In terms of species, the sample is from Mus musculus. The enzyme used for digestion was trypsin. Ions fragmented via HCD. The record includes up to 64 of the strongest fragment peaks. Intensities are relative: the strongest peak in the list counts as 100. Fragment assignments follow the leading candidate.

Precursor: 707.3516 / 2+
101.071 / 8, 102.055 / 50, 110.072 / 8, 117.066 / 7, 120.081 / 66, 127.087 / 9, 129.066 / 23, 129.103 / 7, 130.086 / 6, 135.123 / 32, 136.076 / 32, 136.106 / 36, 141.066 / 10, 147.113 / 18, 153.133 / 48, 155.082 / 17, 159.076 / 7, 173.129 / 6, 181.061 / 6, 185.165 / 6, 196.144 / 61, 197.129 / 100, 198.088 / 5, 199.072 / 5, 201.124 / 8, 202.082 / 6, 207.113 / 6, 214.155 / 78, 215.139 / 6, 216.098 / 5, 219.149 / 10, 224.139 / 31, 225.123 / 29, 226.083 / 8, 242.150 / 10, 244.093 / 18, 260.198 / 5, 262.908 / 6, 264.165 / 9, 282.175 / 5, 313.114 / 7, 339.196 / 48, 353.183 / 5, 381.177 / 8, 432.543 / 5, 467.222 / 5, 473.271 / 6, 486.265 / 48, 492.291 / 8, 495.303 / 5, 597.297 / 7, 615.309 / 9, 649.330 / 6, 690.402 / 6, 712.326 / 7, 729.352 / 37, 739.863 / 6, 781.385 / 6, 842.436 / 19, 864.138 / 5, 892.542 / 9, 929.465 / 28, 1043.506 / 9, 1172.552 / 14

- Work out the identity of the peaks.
  101.071  a1
102.055  immonium E
120.081  immonium F
135.123  y1-H2O
136.106  y1-NH3
153.133  y1
173.129  int(SL-CO)
201.124  int(SL)
202.082  int(NS)
214.155  a2
216.098  int(EN-CO)
224.139  b2-H2O
225.123  b2-NH3
226.083  int(EN-H2O)
242.150  b2
244.093  int(EN)
264.165  y2-H2O
282.175  y2
339.196  y3
353.183  b3-H2O
467.222  b4-H2O
486.265  y4
597.297  y5-H2O
615.309  y5
712.326  y6-NH3
729.352  y6
781.385  b7-H2O
842.436  y7
929.465  y8
1043.506  y9
1172.552  y10

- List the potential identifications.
  QLENSLNEFGEK[Label:13C(6)] - 99%